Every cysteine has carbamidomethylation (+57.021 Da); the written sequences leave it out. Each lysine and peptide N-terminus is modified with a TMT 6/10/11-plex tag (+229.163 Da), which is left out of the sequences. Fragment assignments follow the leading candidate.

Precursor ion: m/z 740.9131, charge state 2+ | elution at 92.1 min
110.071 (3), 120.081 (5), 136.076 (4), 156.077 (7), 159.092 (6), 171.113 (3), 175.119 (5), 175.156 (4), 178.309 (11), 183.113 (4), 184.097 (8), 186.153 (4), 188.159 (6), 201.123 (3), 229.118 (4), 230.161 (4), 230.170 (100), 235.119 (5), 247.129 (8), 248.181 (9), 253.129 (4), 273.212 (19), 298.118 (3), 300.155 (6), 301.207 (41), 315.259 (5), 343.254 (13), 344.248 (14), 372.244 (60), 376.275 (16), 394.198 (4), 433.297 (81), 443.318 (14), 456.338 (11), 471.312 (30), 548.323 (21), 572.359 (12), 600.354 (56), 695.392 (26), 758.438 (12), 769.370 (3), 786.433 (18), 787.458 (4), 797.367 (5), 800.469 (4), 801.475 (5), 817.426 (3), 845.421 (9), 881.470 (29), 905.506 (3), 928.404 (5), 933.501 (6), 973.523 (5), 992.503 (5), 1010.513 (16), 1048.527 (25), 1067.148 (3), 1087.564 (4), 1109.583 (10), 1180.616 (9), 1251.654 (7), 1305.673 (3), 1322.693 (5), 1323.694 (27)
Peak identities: 376.275 = y1 +K, 433.297 = y2 +G, 548.323 = y3 +D, 695.392 = y4 +F, 881.470 = y5 +W, 1010.513 = y6 +E, 1109.583 = y7 +V, 1180.616 = y8 +A, 301.207 = b1 +A, 372.244 = b2 +A, 471.312 = b3 +V, 600.354 = b4 +E, 786.433 = b5 +W, 933.501 = b6 +F, 1048.527 = b7 +D, 992.503 = y6-H2O, 273.212 = a1, 344.248 = a2, 443.318 = a3, 572.359 = a4, 758.438 = a5, 905.506 = a6, 171.113 = internal AV, 201.123 = internal VE-CO, 229.118 = internal VE, 300.155 = internal AVE, 120.081 = imm F, 159.092 = imm W, 230.170 = intact tag
Interpretation: AAVEWFDGK
Confidence in the match: 0.99
Monoisotopic mass: 1479.8128 Da; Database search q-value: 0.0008; Protein: RNA-binding protein EWS (Ewsr1, Q61545); Order taken from the database: none

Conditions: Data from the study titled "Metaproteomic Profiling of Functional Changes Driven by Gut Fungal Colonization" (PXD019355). The specimen is from Mus musculus. Jejunal tissue lysed by bead-beating, trypsin digested, TMT 6-plex labelled, C18 nanoLC 120 min gradient, Orbitrap Fusion Lumos with MS2 and MS3 (SPS) acquisition. Sample conditions: material: jejunal tissue. Enzyme used for proteolysis: trypsin. For these measurements the instrument was Orbitrap Fusion Lumos and fragmentation was done by HCD.